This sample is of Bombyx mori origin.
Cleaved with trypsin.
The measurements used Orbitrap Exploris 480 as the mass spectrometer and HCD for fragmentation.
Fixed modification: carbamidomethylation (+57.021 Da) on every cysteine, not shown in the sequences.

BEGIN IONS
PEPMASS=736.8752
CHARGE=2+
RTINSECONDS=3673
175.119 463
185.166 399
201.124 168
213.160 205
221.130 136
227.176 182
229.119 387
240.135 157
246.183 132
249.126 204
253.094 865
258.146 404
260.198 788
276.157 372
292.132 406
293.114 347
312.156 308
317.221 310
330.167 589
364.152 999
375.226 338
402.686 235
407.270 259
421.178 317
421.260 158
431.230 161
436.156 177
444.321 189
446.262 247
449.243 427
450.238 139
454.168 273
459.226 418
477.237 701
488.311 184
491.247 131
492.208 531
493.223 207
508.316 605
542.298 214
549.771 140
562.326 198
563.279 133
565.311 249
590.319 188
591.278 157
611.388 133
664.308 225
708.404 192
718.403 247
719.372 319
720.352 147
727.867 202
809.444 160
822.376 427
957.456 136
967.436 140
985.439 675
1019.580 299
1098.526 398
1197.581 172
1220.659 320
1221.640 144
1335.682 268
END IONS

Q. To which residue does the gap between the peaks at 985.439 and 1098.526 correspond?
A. Here the gap is 113.087, a match for leucine or isoleucine (L/I) with its residue mass of 113.084.

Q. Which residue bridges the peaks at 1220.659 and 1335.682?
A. Subtraction gives 115.023, which matches the residue mass of aspartate (D) (115.027).

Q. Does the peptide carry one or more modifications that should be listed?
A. No reportable modification.

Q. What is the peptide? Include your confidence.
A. HDGGSPITGYIVEK, probability 0.99

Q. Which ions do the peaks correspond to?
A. b2 = 253.09, b10 = 985.44, b9 = 822.38, y2-18 = 258.15, b11 = 1098.53, y2 = 276.16, y3 = 375.23, y12 = 1220.66, y9 = 1019.58, b5 = 454.17, y13 = 1335.68, b9-18^2 = 402.69, b7 = 664.31, b10^2 = 493.22, prec-18^2 = 727.87, y6 = 708.40, y4 = 488.31, b5-18 = 436.16, b12 = 1197.58, y7 = 809.44, b11^2 = 549.77, b10-18 = 967.44

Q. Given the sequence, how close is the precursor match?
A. Using the theoretical m/z of 736.8726, one obtains an error of +3.5 ppm.

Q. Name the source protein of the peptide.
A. Hemolin (A0A8R2M820), residues 7736 to 7749; it is shared, with other genes numbering 1.

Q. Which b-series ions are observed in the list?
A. b2, b5, b7, b9, b10, b11 and b12.